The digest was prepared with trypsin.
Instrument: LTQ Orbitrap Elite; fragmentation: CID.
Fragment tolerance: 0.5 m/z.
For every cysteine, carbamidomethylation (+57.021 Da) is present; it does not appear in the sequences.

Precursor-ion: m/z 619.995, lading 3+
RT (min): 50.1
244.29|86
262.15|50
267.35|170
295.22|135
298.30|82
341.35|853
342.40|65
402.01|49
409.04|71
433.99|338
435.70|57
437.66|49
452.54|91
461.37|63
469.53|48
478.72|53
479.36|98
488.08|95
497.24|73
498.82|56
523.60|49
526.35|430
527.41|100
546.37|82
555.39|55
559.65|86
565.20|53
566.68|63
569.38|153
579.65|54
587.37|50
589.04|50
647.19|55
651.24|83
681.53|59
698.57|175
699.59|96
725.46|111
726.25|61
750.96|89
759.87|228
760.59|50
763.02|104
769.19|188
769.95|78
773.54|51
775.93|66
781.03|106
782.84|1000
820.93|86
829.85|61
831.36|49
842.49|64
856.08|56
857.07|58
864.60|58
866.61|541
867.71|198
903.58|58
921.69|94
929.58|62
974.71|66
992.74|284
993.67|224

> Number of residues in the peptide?
17 residues.

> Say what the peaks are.
244.29 y2 +PK, 341.35 y3 +P, 569.38 y5 +LD, 698.57 y6 +E, 866.61 y8 +PA, 433.99 y8++, 469.53 y9++ +A, 725.46 y14++, 782.84 y15++ +N, 856.08 y16++ +F, 295.22 b2 +FF, 921.69 b8, 992.74 b9 +A, 759.87 b14++, 479.36 b4-NH3, 903.58 b8-H2O, 452.54 b8-H2O++, 488.08 b9-H2O++, 267.35 a2, 699.59 y6 M+1, 867.71 y8 M+1, 993.67 b9 M+1

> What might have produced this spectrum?
FFNSKPVTAPAELDPPK, high

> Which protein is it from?
Period circadian protein (per, P07663), residues 626 to 642.

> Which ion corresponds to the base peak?
The ion observed at m/z 782.84 is y15++. It represents the last 15 residues (NSKPVTAPAELDPPK), charge 2+.

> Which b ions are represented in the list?
b2, b8, b9 and b14.